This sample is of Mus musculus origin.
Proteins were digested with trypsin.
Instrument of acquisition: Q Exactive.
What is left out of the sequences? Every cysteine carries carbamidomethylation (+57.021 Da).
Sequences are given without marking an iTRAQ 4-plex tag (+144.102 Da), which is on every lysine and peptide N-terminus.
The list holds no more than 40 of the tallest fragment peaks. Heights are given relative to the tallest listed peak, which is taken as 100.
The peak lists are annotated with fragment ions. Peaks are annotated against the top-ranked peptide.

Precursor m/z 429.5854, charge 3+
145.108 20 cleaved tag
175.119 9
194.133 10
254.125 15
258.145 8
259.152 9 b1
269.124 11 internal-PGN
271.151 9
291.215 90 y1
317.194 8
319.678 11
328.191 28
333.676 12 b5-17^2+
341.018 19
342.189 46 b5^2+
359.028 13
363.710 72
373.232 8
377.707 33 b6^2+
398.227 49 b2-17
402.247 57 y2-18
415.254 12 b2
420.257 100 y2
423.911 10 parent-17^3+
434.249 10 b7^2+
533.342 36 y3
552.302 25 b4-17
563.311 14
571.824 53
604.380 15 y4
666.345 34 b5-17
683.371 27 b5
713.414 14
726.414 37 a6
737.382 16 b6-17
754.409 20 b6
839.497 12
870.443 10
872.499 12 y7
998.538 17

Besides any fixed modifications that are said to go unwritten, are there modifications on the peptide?
No, none.

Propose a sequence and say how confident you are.
NRPGNALEK
Est. probability: 99%

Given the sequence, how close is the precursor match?
theoretical_mz=429.5855; error=-0.2 ppm.

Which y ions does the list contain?
y1, y2, y3, y4 and y7.

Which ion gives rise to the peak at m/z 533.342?
Identity of m/z 533.342: y3 - the last 3 residues (LEK), charge 1+.

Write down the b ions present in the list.
b1, b2, b5, b6 and b7.